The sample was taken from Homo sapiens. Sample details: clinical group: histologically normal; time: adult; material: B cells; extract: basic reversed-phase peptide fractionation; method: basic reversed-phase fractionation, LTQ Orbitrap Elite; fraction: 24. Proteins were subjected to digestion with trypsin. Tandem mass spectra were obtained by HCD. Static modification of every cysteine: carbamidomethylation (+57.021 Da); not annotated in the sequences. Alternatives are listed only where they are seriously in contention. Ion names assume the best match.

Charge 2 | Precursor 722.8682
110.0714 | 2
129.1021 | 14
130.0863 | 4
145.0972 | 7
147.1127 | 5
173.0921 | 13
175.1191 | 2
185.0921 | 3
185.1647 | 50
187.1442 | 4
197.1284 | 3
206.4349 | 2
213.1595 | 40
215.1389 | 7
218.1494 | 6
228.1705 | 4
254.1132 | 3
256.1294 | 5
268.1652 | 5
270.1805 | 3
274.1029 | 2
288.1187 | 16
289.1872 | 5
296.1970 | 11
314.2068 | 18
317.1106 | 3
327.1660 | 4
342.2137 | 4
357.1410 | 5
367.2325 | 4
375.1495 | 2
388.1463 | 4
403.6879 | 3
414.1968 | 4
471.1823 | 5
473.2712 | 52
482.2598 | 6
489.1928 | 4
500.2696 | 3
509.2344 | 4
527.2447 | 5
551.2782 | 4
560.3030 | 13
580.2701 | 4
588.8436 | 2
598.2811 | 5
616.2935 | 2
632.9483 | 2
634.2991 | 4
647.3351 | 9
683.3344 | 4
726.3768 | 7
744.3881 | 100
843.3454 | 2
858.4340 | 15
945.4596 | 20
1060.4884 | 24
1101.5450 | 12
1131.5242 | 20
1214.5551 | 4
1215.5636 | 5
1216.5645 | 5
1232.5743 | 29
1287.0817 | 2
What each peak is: y1-H2O = 129.1021 | y1-NH3 = 130.0863 | internal TA-CO = 145.0972 | y1 = 147.1127 | internal TA = 173.0921 | internal PS = 185.0921 | a2 = 185.1647 | internal LT-CO = 187.1442 | internal LT-H2O = 197.1284 | b2 = 213.1595 | internal LT = 215.1389 | y2 = 218.1494 | internal PSA = 256.1294 | internal AN[Deamidated]S = 274.1029 | internal TAN[Deamidated] = 288.1187 | y3 = 289.1872 | b3-H2O = 296.1970 | b3 = 314.2068 | internal N[Deamidated]SN = 317.1106 | internal PSAA = 327.1660 | b4-H2O = 367.2325 | internal TAN[Deamidated]S = 375.1495 | internal AN[Deamidated]SN = 388.1463 | y5 = 473.2712 | b5-H2O = 482.2598 | b5 = 500.2696 | internal PSSPSA = 527.2447 | y6 = 560.3030 | y7 = 647.3351 | b7-H2O = 683.3344 | y8-H2O = 726.3768 | y8 = 744.3881 | y9 = 858.4340 | y10 = 945.4596 | y11 = 1060.4884 | y12 = 1131.5242 | y13-H2O = 1214.5551 | y13-H2O M+1 = 1215.5636 | y13-H2O M+2 = 1216.5645 | y13 = 1232.5743
Candidate sequences:
#1 VLTAN[Deamidated]SNPSSPSAAK 0.99
Formula: C60H101N17O24 | Precursor error: +0.9 ppm | Share of listed intensity explained: 86% | Bond coverage: 12 of 14 | Protein match: MRG/MORF4L-binding protein (MRGBP, Q9NV56) | Protein positions: 186-200 | Order not fixed by the main ion series: V1-L2, P11-S12